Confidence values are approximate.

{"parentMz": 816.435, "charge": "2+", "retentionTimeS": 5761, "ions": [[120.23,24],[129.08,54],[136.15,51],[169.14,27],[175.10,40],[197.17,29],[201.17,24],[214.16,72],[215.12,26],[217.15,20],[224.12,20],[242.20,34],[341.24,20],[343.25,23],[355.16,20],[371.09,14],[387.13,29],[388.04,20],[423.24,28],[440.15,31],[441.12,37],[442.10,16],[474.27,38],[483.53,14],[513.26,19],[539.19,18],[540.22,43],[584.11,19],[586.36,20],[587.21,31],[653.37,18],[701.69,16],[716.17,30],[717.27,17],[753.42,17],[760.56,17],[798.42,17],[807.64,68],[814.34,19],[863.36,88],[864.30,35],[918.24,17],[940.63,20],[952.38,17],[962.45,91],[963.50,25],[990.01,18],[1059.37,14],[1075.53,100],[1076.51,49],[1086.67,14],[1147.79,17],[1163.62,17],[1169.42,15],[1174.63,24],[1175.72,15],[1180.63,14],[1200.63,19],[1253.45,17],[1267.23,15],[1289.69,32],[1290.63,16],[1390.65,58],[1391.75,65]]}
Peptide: QLTDVLVFELSPDR
Est. probability: 99%
Could also be: none
Modified residues: none | Molecular formula: C73H118N18O24 | Theoretical neutral mass: 1630.8566 Da | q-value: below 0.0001 | From protein: Exocyst complex component 8 (exoc8, Q5U247) | Position in protein: 350-363 | Protein's organism: Xenopus laevis | Precursor neutral mass: 1630.855 Da
Identified fragments: 175.10 (y1), 214.16 (a2), 224.12 (b2-H2O), 242.20 (b2), 343.25 (b3), 387.13 (y3), 440.15 (b4-H2O), 441.12 (b4-NH3), 474.27 (y4), 539.19 (b5-H2O), 540.22 (b5-NH3), 587.21 (y5), 653.37 (b6-NH3), 716.17 (y6), 717.27 (y6+i), 807.64 (precursor-H2O^2), 863.36 (y7), 864.30 (y7+i), 962.45 (y8), 963.50 (y8+i), 1075.53 (y9), 1076.51 (y9+i), 1174.63 (y10), 1175.72 (y10+i), 1289.69 (y11), 1290.63 (y11+i), 1390.65 (y12)

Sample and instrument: The sample was prepared from Xenopus laevis. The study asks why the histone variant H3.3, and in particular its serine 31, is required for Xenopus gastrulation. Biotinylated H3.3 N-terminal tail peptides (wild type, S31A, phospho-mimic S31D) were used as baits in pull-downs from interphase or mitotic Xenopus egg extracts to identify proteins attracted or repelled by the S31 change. Sample details: material: egg extract; extract: biotinylated H3.3 N-terminal tail peptide pull-down, streptavidin beads. Proteins were subjected to digestion with trypsin. For these measurements the instrument was Orbitrap Fusion and fragmentation was done by HCD. MS2 resolution: low (0.5 m/z tolerance).